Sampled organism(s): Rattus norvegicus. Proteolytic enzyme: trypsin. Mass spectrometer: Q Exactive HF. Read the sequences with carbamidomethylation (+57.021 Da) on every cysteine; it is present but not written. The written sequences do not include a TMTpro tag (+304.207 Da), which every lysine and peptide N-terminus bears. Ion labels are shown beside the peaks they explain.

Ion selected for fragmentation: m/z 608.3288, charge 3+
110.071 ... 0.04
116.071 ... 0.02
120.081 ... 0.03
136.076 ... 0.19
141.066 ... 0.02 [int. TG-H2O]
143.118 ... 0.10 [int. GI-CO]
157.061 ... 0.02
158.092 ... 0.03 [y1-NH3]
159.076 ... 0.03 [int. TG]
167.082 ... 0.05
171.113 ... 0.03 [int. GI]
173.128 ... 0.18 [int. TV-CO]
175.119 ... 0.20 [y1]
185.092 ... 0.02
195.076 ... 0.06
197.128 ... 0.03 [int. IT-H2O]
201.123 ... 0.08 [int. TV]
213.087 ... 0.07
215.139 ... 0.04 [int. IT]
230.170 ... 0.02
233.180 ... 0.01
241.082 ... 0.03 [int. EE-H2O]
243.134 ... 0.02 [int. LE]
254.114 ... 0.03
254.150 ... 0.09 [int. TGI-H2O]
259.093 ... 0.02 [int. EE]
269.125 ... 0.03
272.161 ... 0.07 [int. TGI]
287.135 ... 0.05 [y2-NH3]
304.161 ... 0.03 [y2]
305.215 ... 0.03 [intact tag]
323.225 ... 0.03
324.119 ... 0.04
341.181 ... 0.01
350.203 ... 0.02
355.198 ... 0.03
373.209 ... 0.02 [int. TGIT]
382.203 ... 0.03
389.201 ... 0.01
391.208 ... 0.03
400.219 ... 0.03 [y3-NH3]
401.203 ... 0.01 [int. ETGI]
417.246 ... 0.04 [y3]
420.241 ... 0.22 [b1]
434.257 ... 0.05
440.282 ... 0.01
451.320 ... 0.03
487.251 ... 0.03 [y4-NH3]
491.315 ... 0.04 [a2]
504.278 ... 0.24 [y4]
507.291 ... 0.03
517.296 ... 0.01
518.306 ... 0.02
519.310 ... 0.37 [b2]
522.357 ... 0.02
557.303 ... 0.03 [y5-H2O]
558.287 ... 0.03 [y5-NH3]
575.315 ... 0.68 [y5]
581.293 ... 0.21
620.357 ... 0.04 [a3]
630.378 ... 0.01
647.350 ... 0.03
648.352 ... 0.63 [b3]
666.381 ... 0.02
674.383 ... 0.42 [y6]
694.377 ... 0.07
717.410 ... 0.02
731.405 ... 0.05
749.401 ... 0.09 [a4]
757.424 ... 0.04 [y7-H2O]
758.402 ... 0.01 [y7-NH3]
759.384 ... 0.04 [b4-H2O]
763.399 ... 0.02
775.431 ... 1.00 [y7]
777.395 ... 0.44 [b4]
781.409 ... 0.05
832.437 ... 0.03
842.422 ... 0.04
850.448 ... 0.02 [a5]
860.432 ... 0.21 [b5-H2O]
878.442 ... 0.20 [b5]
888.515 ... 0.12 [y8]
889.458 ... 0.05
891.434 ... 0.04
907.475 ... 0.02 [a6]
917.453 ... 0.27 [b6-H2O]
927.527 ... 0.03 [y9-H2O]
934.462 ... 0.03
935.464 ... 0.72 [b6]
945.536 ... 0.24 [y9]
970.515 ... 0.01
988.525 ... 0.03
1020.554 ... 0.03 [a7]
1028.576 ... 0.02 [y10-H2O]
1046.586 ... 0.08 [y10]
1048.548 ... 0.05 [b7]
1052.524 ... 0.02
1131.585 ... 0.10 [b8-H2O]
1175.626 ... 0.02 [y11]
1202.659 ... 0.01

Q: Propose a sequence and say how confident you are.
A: DVEETGITVASLER
Probability correct: 99%
Lower-ranked matches: none found